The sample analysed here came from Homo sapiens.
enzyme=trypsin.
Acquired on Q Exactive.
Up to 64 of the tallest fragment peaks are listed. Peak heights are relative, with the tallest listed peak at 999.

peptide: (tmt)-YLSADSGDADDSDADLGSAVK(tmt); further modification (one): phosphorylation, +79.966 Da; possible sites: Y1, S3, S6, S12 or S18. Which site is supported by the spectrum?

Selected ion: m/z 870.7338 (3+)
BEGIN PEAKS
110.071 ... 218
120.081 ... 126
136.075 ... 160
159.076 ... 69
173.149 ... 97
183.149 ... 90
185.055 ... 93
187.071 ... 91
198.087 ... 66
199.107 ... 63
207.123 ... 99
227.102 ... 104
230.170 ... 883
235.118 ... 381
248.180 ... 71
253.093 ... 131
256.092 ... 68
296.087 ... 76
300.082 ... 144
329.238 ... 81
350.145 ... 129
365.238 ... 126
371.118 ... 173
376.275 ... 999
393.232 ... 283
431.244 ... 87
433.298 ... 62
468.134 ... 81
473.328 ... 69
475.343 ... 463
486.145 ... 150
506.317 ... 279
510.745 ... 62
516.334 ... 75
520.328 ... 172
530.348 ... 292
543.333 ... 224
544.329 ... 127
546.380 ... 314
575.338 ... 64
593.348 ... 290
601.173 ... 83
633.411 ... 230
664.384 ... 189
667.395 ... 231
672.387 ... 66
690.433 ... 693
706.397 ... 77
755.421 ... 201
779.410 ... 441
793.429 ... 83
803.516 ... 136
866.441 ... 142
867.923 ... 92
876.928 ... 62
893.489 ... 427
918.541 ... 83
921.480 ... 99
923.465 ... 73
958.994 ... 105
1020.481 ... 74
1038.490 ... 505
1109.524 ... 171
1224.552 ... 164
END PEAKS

The location is S12: (tmt)-YLSADSGDADDS(ph)DADLGSAVK(tmt). Localization to S12 is in line with b8 at 1038.490, b9 at 1109.524 and b10 at 1224.552; localization to S6 is not. Agreement with y4 at 633.411, y5 at 690.433 and y6 at 803.516 is found for S12 but not for S18. The signal assigned to b3 at 593.348, b5 at 779.410 and b8 at 1038.490 is compatible with S12 and not with S3.

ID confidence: 99%
Ion assignments: immonium Y (136.075) | int. SA (159.076) | int. AD (187.071) | tag ion (230.170) | a1 (365.238) | y1 (376.275) | b1 (393.232) | y2 (475.343) | b2 (506.317) | y3 (546.380) | b3-18 (575.338) | b3 (593.348) | y4 (633.411) | b4 (664.384) | y5 (690.433) | b5 (779.410) | y6 (803.516) | b6 (866.441) | y7 (918.541) | b7 (923.465) | b8-18 (1020.481) | b8 (1038.490) | b9 (1109.524) | b10 (1224.552)